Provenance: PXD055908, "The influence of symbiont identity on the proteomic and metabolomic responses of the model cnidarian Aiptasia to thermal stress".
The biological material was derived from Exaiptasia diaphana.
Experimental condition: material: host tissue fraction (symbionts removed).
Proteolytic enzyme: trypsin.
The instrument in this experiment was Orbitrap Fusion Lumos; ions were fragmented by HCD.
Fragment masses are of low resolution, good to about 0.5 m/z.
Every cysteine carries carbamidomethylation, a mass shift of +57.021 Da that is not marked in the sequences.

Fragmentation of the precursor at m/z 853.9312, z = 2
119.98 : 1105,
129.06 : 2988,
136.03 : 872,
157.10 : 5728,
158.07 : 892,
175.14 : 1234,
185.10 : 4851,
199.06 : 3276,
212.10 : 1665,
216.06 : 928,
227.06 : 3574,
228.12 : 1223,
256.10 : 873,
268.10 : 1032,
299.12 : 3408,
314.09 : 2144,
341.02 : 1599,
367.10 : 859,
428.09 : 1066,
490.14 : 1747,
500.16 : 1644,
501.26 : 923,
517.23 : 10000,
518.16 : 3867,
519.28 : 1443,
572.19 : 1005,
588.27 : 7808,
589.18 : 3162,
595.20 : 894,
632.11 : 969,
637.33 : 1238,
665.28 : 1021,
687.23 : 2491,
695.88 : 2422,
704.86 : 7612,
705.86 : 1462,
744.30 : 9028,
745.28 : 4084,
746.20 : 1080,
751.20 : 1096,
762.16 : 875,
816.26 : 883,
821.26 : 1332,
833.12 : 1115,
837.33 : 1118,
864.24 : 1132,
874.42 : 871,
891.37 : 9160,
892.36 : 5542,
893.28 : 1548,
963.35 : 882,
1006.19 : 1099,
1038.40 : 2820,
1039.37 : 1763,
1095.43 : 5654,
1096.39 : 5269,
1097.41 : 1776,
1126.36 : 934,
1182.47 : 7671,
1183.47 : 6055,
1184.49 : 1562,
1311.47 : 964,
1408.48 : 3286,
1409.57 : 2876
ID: AINPESGFFGVAPGTSR [high, 99%]
Formula: C76H115N21O24; Theoretical neutral mass: 1705.8424 Da; Error: +3.2 ppm; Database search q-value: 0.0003
Matched peaks:
y5	517.23
y9	891.37
y8	744.30
y6	588.27
y12	1182.47
y14 2+	704.86
y12 M+1	1183.47
a2	157.10
y11	1095.43
y9 M+1	892.36
b2	185.10
y8 M+1	745.28
y5 M+1	518.16
b3	299.12
y14	1408.48
y6 M+1	589.18
y14 M+1	1409.57
y10	1038.40
y7	687.23
y14-H2O 2+	695.88
y10 M+1	1039.37
y5-NH3	500.16
y1	175.14
imm. F	119.98
y13	1311.47
b6-NH3	595.20
b8	816.26
b9	963.35